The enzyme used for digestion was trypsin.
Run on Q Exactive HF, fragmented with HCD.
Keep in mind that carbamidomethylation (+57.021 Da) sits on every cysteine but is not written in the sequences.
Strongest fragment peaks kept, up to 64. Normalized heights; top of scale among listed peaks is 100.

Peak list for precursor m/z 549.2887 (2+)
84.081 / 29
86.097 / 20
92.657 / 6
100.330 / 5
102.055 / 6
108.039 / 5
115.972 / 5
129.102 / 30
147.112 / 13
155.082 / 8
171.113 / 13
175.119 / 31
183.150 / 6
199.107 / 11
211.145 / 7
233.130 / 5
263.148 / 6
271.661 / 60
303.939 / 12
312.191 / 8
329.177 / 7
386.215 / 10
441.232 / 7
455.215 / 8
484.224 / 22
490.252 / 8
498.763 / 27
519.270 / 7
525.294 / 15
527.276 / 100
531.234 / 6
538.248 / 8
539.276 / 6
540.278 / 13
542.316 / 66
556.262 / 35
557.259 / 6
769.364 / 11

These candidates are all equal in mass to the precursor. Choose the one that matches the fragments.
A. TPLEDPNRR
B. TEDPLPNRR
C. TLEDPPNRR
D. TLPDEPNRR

Selected: A, TPLEDPNRR.

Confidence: 99%
Fragment matches: 86.097 immonium L/I | 102.055 immonium E | 171.113 a2+ | 175.119 y1+ | 183.150 int PL-CO | 199.107 b2+ | 211.145 int PL | 263.148 y4-NH3++ | 271.661 y4++ | 312.191 b3+ | 329.177 y5++ | 441.232 b4+ | 455.215 int PLED | 490.252 y8-NH3++ | 498.763 y8++ | 525.294 y4-NH3+ | 538.248 b5-H2O+ | 540.278 p-H2O++ | 542.316 y4+ | 556.262 b5+ | 769.364 y6-NH3+